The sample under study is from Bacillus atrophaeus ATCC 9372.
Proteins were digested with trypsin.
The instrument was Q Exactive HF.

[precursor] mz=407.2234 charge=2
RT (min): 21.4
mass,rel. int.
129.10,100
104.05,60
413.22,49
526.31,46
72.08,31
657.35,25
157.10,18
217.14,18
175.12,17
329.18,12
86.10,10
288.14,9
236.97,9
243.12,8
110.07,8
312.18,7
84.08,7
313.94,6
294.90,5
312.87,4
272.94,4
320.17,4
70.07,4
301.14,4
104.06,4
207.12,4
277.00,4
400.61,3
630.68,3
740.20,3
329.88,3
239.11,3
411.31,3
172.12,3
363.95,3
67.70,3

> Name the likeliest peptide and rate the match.
- GVMLTHR, probability 0.98

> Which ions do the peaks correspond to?
72.08 [imm. V], 86.10 [imm. L/I], 104.05 [imm. M], 110.07 [imm. H], 129.10 [a2+], 157.10 [b2+], 175.12 [y1+], 239.11 [internal-TH], 288.14 [b3+], 312.18 [y2+], 329.18 [y5++], 413.22 [y3+], 526.31 [y4+], 657.35 [y5+]

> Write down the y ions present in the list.
y1, y2, y3, y4 and y5.

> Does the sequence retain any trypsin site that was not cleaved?
Missed cleavages: none.

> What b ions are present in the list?
b2 and b3.